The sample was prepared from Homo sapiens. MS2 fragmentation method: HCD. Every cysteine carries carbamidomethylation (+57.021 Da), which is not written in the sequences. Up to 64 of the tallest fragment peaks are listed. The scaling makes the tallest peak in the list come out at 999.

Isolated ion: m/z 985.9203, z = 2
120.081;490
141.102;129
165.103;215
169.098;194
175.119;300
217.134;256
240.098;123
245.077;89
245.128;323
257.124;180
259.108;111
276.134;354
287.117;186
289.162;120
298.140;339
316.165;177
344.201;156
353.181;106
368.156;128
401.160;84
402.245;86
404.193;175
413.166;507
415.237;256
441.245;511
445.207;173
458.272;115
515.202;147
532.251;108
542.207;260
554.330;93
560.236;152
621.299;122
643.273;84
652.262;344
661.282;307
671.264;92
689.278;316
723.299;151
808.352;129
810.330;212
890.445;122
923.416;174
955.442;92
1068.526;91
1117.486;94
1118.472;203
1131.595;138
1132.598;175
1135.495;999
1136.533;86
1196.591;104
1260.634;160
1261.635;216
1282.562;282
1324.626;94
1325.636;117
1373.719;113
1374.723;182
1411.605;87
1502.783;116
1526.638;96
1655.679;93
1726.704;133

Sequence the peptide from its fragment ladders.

The precursor m/z of 985.9203 at charge 2+ translates to a neutral mass of 1969.826 Da.

The y ladder begins at 19.018 (water plus a proton) and is read from the C-terminus:
y2 287.117: +268.099 = a gap that fits H + M (order open)
y3 401.160: +114.043 = N
y4 515.202: +114.042 = N
y5 652.262: +137.060 = H
y6 723.299: +71.037 = A
y7 810.330: +87.031 = S
y8 923.416: +113.086 = L/I
y10 1135.495: +212.079 = a gap that fits D + P (order open)
y11 1282.562: +147.067 = F
y12 1411.605: +129.043 = E
y13 1526.638: +115.033 = D
y14 1655.679: +129.041 = E
y15 1726.704: +71.025 = A
How far from the last y ion to MH+? 244.13 = a gap that fits F + P, or L/I + M (order open)

b series (read from the N-terminus; start 1.007, a proton):
b2 245.128: +244.121 = a gap that fits F + P, or L/I + M (order open)
b3 316.165: +71.037 = A
b4 445.207: +129.042 = E
b5 560.236: +115.029 = D
b6 689.278: +129.042 = E

Sequence with mass gaps: {244.121}AEDEF{212.079}LSAHNN{268.099}. L stands for leucine or isoleucine, which have the same mass.

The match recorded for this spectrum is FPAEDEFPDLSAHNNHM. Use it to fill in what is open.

244.121 Da is FP, whose residues add up to 244.121.
212.079 Da is PD, whose residues add up to 212.080.
268.099 Da is HM, whose residues add up to 268.099.
The whole peptide comes to 1969.826 Da, against 1969.826 measured.

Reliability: 99%
Annotation: immonium F = 120.081, internal PA-CO = 141.102, internal PA = 169.098, a2 = 217.134, internal ED = 245.077, b2 = 245.128, y2 = 287.117, internal PAE = 298.140, b3 = 316.165, y3 = 401.160, internal PAED = 413.166, b4 = 445.207, y4 = 515.202, internal PAEDE = 542.207, b5 = 560.236, internal PDLSAH = 621.299, y5 = 652.262, a6 = 661.282, b6-H2O = 671.264, b6 = 689.278, y6 = 723.299, y7 = 810.330, y8 = 923.416, y10-H2O = 1117.486, y10-NH3 = 1118.472, y10 = 1135.495, y11 = 1282.562, y12 = 1411.605, y13 = 1526.638, y14 = 1655.679, y15 = 1726.704